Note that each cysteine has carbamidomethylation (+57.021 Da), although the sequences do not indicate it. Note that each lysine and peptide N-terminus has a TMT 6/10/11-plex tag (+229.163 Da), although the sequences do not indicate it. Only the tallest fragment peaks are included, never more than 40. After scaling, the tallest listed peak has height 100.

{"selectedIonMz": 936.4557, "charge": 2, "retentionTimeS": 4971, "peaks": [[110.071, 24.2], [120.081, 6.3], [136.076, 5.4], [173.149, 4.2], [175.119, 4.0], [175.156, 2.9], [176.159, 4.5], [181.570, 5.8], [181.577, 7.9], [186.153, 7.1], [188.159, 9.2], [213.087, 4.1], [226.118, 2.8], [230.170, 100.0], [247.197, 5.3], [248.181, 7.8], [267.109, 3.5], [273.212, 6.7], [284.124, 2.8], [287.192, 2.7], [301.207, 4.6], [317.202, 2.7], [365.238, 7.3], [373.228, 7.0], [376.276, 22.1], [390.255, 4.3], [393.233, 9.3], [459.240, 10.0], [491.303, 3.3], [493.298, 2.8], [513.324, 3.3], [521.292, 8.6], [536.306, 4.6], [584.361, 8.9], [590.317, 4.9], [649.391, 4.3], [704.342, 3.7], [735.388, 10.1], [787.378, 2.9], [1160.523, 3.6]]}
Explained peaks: 376.276 -> y1 | 536.306 -> y2 | 649.391 -> y3 | 287.192 -> b1 | 459.240 -> b3 | 704.342 -> b6 | 787.378 -> b7-CH4SO | 230.170 -> tag ion
Putative IDs:
  GGDGTSM[Oxidation]WADLCK (probable)
Mods: oxidation on M7; Calculated monoisotopic mass: 1870.8959 Da; Mass error: +0.5 ppm; Cleavages seen: 6 of 12; Order not fixed by the main ion series: G2-D3, G4-S6, M7-D10

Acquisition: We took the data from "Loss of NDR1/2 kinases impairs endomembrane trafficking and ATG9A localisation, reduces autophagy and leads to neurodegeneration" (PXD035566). The analysed material came from Mus musculus. The study asks how loss of the kinases NDR1 and NDR2 in neurons affects brain proteostasis, endocytosis and autophagy. Hippocampi from five neuron-specific Ndr1/2 double knockout mice and five control littermates at postnatal day 20 were TMT 10-plex labelled and analysed for total proteome and phosphoproteome. Only two runs are deposited: one high-pH fraction of the total proteome acquired with two fragmentation methods. Proteins were digested with trypsin. Spectra were recorded on Orbitrap Eclipse using HCD fragmentation.